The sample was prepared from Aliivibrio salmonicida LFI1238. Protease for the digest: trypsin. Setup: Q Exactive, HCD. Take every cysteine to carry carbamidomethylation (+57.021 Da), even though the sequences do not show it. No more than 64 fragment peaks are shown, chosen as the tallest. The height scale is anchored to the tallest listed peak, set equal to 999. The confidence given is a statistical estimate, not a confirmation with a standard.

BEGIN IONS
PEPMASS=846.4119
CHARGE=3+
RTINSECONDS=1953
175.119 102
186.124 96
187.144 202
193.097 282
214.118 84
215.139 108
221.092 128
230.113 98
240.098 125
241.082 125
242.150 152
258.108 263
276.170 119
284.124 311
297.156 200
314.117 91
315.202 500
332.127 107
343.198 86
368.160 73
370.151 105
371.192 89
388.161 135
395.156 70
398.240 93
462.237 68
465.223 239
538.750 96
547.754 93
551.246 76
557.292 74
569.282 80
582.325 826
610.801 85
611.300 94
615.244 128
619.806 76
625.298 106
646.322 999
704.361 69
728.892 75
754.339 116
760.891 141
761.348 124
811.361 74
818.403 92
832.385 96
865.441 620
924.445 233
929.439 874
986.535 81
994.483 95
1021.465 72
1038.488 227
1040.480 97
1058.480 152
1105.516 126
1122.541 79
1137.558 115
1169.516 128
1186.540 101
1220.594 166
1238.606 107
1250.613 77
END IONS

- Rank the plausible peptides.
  {"GYFKEEGLNVTIQEPADPSM[+15.9949]PAK": "very high, 99%"}

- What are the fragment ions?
  315.20 -> y3, 462.24 -> y4, 646.32 -> y6, 761.35 -> y7, 832.39 -> y8, 929.44 -> y9, 465.22 -> y9^2, 1058.48 -> y10, 1186.54 -> y11, 221.09 -> b2, 368.16 -> b3, 625.30 -> b5, 754.34 -> b6, 811.36 -> b7, 924.45 -> b8, 1038.49 -> b9, 1137.56 -> b10, 569.28 -> b10^2, 1238.61 -> b11, 619.81 -> b11^2, 398.24 -> y4-64, 582.33 -> y6-64, 865.44 -> y9-64, 994.48 -> y10-64, 1040.48 -> y10-18, 1122.54 -> y11-64, 1169.52 -> y11-17, 1021.47 -> b9-17, 1220.59 -> b11-18, 610.80 -> b11-18^2, 193.10 -> a2, 186.12 -> internal-NV-28, 187.14 -> internal-TI-28, 214.12 -> internal-NV, 215.14 -> internal-TI, 230.11 -> internal-QE-28, 240.10 -> internal-QE-18, 242.15 -> internal-IQ, 258.11 -> internal-QE, 276.17 -> internal-FK, 284.12 -> internal-PAD, 314.12 -> internal-PSM[+15.9949]-18, 332.13 -> internal-PSM[+15.9949], 343.20 -> internal-TIQ, 371.19 -> internal-IQE, 615.24 -> internal-PADPSM[+15.9949], 611.30 -> b11-18^2 iso1

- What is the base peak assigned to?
  The peak at m/z 646.322 belongs to y6, i.e. the last 6 residues (PSMPAK), charge 1+.